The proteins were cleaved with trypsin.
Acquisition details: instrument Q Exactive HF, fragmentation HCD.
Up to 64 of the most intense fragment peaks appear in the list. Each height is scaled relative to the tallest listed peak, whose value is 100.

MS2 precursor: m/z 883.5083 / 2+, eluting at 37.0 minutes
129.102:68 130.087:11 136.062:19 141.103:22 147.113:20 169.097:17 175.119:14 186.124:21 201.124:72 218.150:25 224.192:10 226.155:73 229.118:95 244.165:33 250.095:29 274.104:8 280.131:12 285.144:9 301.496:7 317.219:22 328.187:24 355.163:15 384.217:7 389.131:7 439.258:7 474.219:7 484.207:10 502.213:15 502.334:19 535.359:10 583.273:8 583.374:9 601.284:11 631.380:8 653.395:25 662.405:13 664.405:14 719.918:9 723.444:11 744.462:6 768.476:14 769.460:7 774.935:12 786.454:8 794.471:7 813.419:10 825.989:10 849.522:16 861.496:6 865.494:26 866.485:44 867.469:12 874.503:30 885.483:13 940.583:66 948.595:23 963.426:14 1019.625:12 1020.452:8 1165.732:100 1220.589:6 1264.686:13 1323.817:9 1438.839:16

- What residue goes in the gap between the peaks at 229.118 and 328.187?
  Delta = 99.069; match: valine (V) (residue mass 99.068).

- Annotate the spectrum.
  m/z 147.113: y1 +K
m/z 218.150: y2 +A
m/z 317.219: y3 +V
m/z 502.334: y4 +K(cam)
m/z 631.380: y5 +E
m/z 744.462: y6 +L
m/z 940.583: y8 +PV
m/z 1165.732: y10 +PK
m/z 583.374: y10^2
m/z 662.405: y12^2 +GT
m/z 1438.839: y13 +D
m/z 719.918: y13^2
m/z 769.460: y14^2 +V
m/z 825.989: y15^2 +L
m/z 229.118: b2 +DL
m/z 328.187: b3 +V
m/z 601.284: b6 +DGT
m/z 1264.686: b12
m/z 774.935: b14^2 +K(cam)V
m/z 129.102: y1-H2O
m/z 130.087: y1-NH3
m/z 653.395: y12-H2O^2
m/z 583.273: b6-H2O
m/z 201.124: a2
m/z 874.503: p-H2O^2
m/z 226.155: int PK
m/z 274.104: int DGT
m/z 439.258: int PVLE
m/z 535.359: int PKPVL
m/z 664.405: int PKPVLE
m/z 723.444: int PVLEK(cam)V

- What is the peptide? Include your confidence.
  DLVDGTPKPVLEK(cam)VAK
Match probability: 0.90

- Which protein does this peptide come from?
  Large ribosomal subunit protein bL12 (rplL, A0ABY6I9Y2), residues 92 to 107.

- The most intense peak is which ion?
  Ion y10 is the peak at m/z 1165.732: the last 10 residues (PKPVLEKVAK), charge 1+.

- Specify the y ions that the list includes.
  y1, y2, y3, y4, y5, y6, y8, y10, y12, y13, y14 and y15.

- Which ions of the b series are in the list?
  b2, b3, b6, b12 and b14.